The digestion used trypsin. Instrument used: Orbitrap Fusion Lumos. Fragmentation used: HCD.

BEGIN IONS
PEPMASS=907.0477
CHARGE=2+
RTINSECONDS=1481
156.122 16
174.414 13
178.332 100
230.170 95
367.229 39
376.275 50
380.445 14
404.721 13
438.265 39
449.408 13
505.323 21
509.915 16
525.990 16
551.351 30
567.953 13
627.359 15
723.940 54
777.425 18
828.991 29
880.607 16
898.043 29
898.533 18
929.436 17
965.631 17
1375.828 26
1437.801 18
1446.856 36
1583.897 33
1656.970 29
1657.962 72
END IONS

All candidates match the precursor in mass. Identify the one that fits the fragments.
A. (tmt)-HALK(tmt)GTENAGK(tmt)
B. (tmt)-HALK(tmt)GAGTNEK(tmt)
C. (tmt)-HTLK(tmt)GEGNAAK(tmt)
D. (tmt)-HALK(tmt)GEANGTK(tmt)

It's B: (tmt)-HALK(tmt)GAGTNEK(tmt).

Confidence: 99%
Fragment ions: intact tag (230.170), b1 (367.229), y1 (376.275), b2 (438.265), y2 (505.323), b3 (551.351), y10²⁺ (723.940), y5 (777.425), parent-H2O²⁺ (898.043), parent-NH3²⁺ (898.533), b5 (965.631), y9 (1375.828), b10 (1437.801), y10 (1446.856)